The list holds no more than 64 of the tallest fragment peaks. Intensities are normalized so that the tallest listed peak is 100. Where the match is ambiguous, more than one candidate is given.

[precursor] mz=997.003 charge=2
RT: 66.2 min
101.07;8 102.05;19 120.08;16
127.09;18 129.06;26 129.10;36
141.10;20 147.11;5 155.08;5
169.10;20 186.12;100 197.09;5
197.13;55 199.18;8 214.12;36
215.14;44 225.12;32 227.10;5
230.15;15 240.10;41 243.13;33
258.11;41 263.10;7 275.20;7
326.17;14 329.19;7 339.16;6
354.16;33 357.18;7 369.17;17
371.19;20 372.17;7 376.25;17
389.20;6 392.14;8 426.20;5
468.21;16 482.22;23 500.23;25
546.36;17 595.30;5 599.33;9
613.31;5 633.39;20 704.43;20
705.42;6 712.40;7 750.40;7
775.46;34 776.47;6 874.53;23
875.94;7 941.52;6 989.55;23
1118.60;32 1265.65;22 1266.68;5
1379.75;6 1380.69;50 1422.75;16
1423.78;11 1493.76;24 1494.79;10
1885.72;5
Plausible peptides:
1) ELEQIDFEDVAASGLTKK [confident, 99%]
PTMs: none
Chemical formula: C87H141N21O32
Explained intensity: 61%
Protein match: Small ribosomal subunit protein uS2 (rpsB, O31212)
Protein positions: 116-133
Measured neutral mass: 1991.991 Da
Peak assignments: 147.11 y(1), 275.20 y(2), 376.25 y(3), 546.36 y(5), 633.39 y(6), 704.43 y(7), 775.46 y(8), 874.53 y(9), 989.55 y(10), 1118.60 y(11), 1265.65 y(12), 1380.69 y(13), 1493.76 y(14), 875.94 y(16) 2+, 243.13 b(2), 372.17 b(3), 500.23 b(4), 613.31 b(5), 129.10 y(1)-H2O, 225.12 b(2)-H2O, 354.16 b(3)-H2O, 482.22 b(4)-H2O, 595.30 b(5)-H2O, 102.05 a(1), 215.14 a(2), 230.15 internal-TK, 240.10 internal-EQ-H2O, 258.11 internal-EQ, 263.10 internal-DF, 357.18 internal-QID, 371.19 internal-LEQ, 392.14 internal-DFE, 101.07 Q immonium, 120.08 F immonium

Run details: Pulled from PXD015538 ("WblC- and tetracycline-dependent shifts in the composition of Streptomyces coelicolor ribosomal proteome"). This one is from Streptomyces coelicolor A3(2). Digestion protease: trypsin. Run on Q Exactive, fragmented with HCD.